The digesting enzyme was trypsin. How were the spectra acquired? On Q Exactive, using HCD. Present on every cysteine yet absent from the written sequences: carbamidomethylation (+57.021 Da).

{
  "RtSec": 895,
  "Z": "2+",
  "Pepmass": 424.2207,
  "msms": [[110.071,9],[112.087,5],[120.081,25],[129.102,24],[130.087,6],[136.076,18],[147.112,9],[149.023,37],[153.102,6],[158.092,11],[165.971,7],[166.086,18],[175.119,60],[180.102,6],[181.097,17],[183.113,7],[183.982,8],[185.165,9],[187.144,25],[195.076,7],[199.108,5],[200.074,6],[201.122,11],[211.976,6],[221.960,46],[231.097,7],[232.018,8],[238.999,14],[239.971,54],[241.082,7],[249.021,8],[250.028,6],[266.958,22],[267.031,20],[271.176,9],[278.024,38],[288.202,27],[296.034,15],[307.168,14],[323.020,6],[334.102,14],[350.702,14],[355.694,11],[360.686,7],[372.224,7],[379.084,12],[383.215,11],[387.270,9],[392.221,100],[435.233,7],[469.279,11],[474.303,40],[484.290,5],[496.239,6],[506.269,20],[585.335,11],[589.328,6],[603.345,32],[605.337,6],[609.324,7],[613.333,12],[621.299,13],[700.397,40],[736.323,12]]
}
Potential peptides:
#1 M[+15.9949]PESVLR (99%)
PTMs: oxidation on M1
Theoretical neutral mass: 846.4269 Da
Error: -0.1 ppm
Intensity explained: 37%
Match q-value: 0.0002
Labelled peaks: 112.087 -> R-17 immonium, 158.092 -> y1-17, 175.119 -> y1, 181.097 -> b2-64, 271.176 -> y2-17, 288.202 -> y2, 350.702 -> y6^2+, 387.270 -> y3, 392.221 -> parent-64^2+, 474.303 -> y4, 496.239 -> b5-64, 585.335 -> y5-18, 603.345 -> y5, 609.324 -> b6-64, 700.397 -> y6